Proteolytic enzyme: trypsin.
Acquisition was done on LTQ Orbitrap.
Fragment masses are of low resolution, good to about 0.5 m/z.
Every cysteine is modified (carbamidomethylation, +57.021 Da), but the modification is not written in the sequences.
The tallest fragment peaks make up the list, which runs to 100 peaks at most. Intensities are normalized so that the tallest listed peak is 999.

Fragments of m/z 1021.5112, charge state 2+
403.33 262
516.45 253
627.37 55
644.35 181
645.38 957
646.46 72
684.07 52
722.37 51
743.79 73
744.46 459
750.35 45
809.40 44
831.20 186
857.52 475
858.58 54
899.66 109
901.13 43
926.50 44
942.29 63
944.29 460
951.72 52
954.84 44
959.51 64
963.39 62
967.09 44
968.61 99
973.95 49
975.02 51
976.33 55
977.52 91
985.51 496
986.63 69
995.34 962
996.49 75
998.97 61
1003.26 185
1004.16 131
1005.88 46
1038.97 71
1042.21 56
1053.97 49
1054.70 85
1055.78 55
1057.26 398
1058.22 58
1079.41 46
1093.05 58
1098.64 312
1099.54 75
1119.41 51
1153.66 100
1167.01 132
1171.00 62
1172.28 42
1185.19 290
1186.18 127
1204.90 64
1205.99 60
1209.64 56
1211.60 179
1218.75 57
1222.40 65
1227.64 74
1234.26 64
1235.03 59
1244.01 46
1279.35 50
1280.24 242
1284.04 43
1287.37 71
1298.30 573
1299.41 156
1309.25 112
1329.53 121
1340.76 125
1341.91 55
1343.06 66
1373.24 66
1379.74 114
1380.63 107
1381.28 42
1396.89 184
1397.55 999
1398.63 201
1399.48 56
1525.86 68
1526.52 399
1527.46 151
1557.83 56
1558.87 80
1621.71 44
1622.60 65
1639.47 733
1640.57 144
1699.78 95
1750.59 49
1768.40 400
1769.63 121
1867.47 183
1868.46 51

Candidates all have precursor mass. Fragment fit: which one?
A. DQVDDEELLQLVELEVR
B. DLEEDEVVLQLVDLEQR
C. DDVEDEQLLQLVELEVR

Option A: DQVDDEELLQLVELEVR. Matched b and y ions by option: 21 for A, 4 for B and 18 for C.

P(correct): 0.99
Annotated peaks:
| m/z | ion |
|---|---|
| 403.33 | y3 |
| 516.45 | y4 |
| 627.37 | y5-H2O |
| 645.38 | y5 |
| 646.46 | y5 13C |
| 684.07 | b6-H2O |
| 744.46 | y6 |
| 831.20 | b7 |
| 857.52 | y7 |
| 858.58 | y7 13C |
| 944.29 | b8 |
| 985.51 | y8 |
| 986.63 | y8 13C |
| 1057.26 | b9 |
| 1058.22 | b9 13C |
| 1098.64 | y9 |
| 1099.54 | y9 13C |
| 1185.19 | b10 |
| 1186.18 | b10 13C |
| 1211.60 | y10 |
| 1298.30 | b11 |
| 1299.41 | b11 13C |
| 1340.76 | y11 |
| 1341.91 | y11 13C |
| 1379.74 | b12-H2O |
| 1397.55 | b12 |
| 1398.63 | b12 13C |
| 1526.52 | b13 |
| 1527.46 | b13 13C |
| 1621.71 | b14-H2O |
| 1622.60 | b14-NH3 |
| 1639.47 | b14 |
| 1640.57 | b14 13C |
| 1699.78 | y14 |
| 1750.59 | b15-H2O |